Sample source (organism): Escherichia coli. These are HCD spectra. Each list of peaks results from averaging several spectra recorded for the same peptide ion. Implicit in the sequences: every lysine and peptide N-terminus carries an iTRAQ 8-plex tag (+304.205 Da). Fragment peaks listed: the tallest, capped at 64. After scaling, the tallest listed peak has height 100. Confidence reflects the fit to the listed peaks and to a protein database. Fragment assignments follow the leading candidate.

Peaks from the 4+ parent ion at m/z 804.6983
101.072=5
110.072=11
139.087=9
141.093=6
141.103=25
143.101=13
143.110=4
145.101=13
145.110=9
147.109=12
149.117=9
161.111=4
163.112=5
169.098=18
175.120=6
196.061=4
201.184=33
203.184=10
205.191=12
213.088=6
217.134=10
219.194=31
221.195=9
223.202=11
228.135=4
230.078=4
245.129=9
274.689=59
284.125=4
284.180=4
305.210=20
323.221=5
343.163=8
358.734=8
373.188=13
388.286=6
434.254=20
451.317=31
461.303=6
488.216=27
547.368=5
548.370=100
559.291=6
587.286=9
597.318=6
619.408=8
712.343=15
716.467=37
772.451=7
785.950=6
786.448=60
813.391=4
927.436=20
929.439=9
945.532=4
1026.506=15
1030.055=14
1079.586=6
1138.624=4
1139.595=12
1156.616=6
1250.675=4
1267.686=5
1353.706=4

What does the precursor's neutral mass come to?
It is 3214.764 Da, since (m/z − 1.00728) × 4 gives that value.

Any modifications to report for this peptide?
No, none to report.

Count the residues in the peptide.
Its length is 20 residues.

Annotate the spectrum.
y1 +K = 451.317; y2 +P = 548.370; y2++ = 274.689; y3 +A = 619.408; y4 +P = 716.467; y4++ = 358.734; y6 +ND = 945.532; b1 +E = 434.254; b2 +Y = 597.318; b3 +D = 712.343; b4 +T = 813.391; b5 +N = 927.436; b6 +V = 1026.506; b7 +L = 1139.595; b8++ +K = 786.448; b12++ = 1030.055; b13++ +V = 1079.586; b16++ +LND = 1250.675; int(PA-CO) = 141.103; int(PA) = 169.098; int(DP) = 213.088; int(PF-CO) = 217.134; int(LN) = 228.135; int(ND) = 230.078; int(PF) = 245.129; int(DPA) = 284.125; int(QDV) = 343.163; int(PFQ) = 373.188; int(PFQD) = 488.216; int(PFQDV) = 587.286; imm. Q = 101.072; whole tag = 305.210

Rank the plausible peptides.
EYDTNVLKPFQDVLNDPAPK - very high, 99%

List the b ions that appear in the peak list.
b1, b2, b3, b4, b5, b6, b7, b8, b12, b13 and b16.

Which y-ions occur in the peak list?
y1, y2, y3, y4 and y6.

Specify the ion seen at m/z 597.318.
The ion observed at m/z 597.318 is b2. It represents the first 2 residues (EY), charge 1+.